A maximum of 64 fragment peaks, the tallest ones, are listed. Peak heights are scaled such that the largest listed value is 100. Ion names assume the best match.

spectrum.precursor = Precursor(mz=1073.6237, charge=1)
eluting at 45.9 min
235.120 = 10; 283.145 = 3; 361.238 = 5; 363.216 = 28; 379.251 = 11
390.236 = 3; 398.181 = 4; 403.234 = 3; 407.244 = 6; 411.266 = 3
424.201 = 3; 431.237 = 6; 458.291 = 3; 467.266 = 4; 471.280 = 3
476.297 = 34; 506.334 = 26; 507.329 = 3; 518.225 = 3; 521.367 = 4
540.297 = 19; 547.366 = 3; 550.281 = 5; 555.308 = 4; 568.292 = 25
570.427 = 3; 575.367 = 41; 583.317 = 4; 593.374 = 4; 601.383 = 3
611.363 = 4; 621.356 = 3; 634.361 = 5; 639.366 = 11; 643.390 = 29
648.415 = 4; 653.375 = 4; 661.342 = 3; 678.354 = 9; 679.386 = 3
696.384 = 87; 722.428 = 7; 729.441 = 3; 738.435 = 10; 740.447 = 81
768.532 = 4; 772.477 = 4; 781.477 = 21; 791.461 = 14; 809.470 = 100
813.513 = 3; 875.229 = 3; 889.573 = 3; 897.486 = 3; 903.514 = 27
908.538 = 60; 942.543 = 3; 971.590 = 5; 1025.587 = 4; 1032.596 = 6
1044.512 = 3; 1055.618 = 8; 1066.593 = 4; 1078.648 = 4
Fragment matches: 506.334 [y4]; 643.390 [y5 +H]; 740.447 [y6 +P]; 903.514 [y7 +Y]; 431.237 [b4]; 568.292 [b5 +H]; 696.384 [b6 +K]; 809.470 [b7 +L]; 908.538 [b8 +V]; 550.281 [b5-H2O]; 791.461 [b7-H2O]; 403.234 [a4]; 540.297 [a5]; 781.477 [a7]; 1055.618 [precursor-H2O]; 235.120 [internal PH]; 363.216 [internal PHK]; 379.251 [internal HKL]; 398.181 [internal YPH]; 476.297 [internal PHKL]; 575.367 [internal PHKLV]; 507.329 [y4 M+1]
ID: GIYPHKLVF
How sure: near certain
Next best: none
Formula: C54H80N12O11
Error: +8.8 ppm
Intensity explained: 79%
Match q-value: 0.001
Protein match: Large ribosomal subunit protein eL6 (RPL6, Q02878)
Protein's organism: Homo sapiens

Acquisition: The analysed material came from Homo sapiens. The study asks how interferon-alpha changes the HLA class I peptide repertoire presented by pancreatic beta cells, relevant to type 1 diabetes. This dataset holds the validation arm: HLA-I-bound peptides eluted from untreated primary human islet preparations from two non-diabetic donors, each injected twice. Conditions of this sample: material: pancreatic islets; clinical group: non-diabetic donor; treatment: none (untreated); extract: HLA class I-bound peptides (W6/32 immunoprecipitation). The spectra come from peptides that were not subjected to protease digestion. The instrument used was timsTOF SCP.